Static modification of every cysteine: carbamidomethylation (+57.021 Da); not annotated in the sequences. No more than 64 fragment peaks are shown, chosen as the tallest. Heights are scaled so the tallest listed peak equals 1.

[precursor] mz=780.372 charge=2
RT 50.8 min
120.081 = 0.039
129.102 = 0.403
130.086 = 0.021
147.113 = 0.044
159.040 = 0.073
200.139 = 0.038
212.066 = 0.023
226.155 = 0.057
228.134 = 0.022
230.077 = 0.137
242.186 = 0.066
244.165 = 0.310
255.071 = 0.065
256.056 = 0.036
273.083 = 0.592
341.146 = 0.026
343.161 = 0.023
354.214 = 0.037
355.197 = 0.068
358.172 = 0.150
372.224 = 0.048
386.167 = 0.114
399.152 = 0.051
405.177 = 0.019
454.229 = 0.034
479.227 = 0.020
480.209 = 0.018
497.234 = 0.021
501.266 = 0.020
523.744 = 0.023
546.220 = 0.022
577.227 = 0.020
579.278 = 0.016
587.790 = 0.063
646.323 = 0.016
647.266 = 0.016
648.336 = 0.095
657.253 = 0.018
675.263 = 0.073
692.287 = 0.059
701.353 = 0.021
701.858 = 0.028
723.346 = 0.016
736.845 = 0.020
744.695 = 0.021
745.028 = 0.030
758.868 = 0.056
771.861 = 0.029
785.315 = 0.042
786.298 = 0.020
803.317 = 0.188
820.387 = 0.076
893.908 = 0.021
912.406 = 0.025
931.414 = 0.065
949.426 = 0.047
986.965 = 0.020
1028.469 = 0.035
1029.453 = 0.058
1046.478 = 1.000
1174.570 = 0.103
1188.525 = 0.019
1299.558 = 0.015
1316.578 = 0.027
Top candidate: (+43.01)-DNLKPEGDFEQPK
Match confidence: 0.85
Also possible: n/a
Mods: carbamylation on the N-terminus; Calculated monoisotopic mass: 1558.7264 Da; Matched intensity: 83%; Protein match: Titin isoform X1 (LOC113495447, A0A7E5VNR1); Measured neutral mass: 1558.729 Da; Stretches of unproven order: G7-D8
Ions assigned: 1046.478 [y9], 273.083 [b2], 129.102 [y1-H2O], 244.165 [y2], 358.172 [a3], 386.167 [b3], 1174.570 [y10], 648.336 [y5], 820.387 [y7], 675.263 [int. PEGDFE], 159.040 [b1], 355.197 [y3-NH3], 242.186 [int. LK], 931.414 [y8-H2O], 255.071 [b2-H2O], 587.790 [y10 2+], 1029.453 [y9-NH3], 226.155 [y2-H2O], 399.152 [int. PEGD], 372.224 [y3], 949.426 [y8], 147.113 [y1], 120.081 [imm F], 200.139 [int. NL-CO], 354.214 [y3-H2O], 256.056 [b2-NH3], 1028.469 [y9-H2O], 771.861 [parent-NH3 2+], 701.858 [y12 2+ 13C], 1316.578 [b11], 912.406 [b8], 523.744 [y9 2+], 546.220 [int. PEGDF], 228.134 [int. NL], 130.086 [y1-NH3], 497.234 [b4-NH3], 701.353 [y12 2+], 501.266 [y4], 405.177 [int. FEQ], 1188.525 [b10], 579.278 [y10-NH3 2+], 1299.558 [b11-NH3]

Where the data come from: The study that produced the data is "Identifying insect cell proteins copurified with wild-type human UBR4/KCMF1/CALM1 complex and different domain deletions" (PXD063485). Derived from Trichoplusia ni. Conditions of this sample: strain: High Five cells; material: purified recombinant human UBR4/KCMF1/CALM1 complex with copurified insect proteins; extract: HisTrap affinity and size-exclusion purification. Proteolysis: trypsin. Acquisition details: instrument Orbitrap Exploris 480, fragmentation HCD.